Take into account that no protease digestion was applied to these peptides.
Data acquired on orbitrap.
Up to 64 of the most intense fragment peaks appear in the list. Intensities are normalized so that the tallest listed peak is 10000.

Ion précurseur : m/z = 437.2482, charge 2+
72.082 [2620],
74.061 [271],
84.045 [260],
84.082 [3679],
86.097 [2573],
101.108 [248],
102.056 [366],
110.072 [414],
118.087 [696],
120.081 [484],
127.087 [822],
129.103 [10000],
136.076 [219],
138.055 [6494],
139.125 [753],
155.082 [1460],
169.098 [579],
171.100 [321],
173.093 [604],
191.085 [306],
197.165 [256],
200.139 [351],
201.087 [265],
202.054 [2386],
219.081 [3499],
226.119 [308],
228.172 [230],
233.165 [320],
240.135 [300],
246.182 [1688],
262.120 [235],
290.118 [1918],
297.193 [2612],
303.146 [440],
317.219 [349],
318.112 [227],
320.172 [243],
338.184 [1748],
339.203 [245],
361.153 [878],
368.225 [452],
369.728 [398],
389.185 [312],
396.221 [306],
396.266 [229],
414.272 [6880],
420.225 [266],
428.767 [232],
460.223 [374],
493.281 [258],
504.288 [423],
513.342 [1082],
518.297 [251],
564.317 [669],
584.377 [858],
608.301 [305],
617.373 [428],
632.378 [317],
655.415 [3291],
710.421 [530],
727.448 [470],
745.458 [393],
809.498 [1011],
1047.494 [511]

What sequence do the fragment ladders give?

Given a precursor m/z of 437.2482 and a charge of 2+, the neutral mass equals 872.482 Da.

y-ion series, C-terminus onward, starting at 19.018 (water plus a proton):
y1 118.087: +99.069 = V
y2 246.182: +128.095 = K
y3 317.219: +71.037 = A
y4 414.272: +97.053 = P
y5 513.342: +99.070 = V
y6 584.377: +71.035 = A
y7 655.415: +71.038 = A
Gap from the last y ion to MH+: 218.07 = a gap that fits A + M(+15.99), or M + S (order open)

Reading the b ions from the N-terminus, with a proton (1.007) as the start:
b2 219.081: +218.074 = a gap that fits A + M(+15.99), or M + S (order open)
b3 290.118: +71.037 = A
b4 361.153: +71.035 = A
b5 460.223: +99.070 = V

So far the sequence reads {218.074}AAVPAKV, with masses in place of the unread parts.

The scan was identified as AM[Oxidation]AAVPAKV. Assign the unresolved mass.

Gap 218.074 -> AM[Oxidation] (218.073)
Whole peptide: calculated 872.479 Da, measured 872.482.

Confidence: very strong, 99%
Assigned peaks: {"414.27": "y4", "84.08": "imm K-NH3", "219.08": "b2", "655.42": "y7", "72.08": "imm V", "297.19": "internal PAK", "290.12": "b3", "246.18": "y2", "155.08": "b2-CH4SO", "513.34": "y5", "361.15": "b4", "584.38": "y6", "118.09": "y1", "564.32": "b7-CH4SO", "460.22": "b5", "317.22": "y3", "389.19": "internal M[Oxidation]AAV", "226.12": "b3-CH4SO", "191.09": "a2", "493.28": "b6-CH4SO", "101.11": "imm K", "339.20": "internal AAVP", "262.12": "a3", "228.17": "y2-H2O"}